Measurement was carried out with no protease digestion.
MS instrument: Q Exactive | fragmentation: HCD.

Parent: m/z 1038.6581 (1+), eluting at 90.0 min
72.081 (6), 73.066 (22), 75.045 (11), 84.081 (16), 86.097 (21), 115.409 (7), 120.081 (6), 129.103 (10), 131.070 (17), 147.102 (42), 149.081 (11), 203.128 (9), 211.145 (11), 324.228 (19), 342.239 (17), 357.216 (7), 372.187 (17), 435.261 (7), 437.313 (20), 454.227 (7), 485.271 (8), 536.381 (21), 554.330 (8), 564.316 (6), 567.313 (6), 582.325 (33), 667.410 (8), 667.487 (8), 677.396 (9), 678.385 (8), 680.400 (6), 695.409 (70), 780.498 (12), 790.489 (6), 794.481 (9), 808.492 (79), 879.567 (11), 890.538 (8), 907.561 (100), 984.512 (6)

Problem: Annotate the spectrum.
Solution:
V immonium: 72.081
K-NH3 immonium: 84.081
L/I immonium: 86.097
internal-PI: 211.145
internal-PII: 324.228
b3: 372.187
internal-PIIL: 437.313
internal-DQPI: 454.227
internal-PIILV: 536.381
a5: 554.330
b5-H2O: 564.316
b5: 582.325
a6: 667.410
b6-H2O: 677.396
b6-NH3: 678.385
b6: 695.409
a7: 780.498
b7-H2O: 790.489
b7: 808.492
a8: 879.567
b8-NH3: 890.538
b8: 907.561

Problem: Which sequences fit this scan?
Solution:
1. KDQPIILVL - high, 99%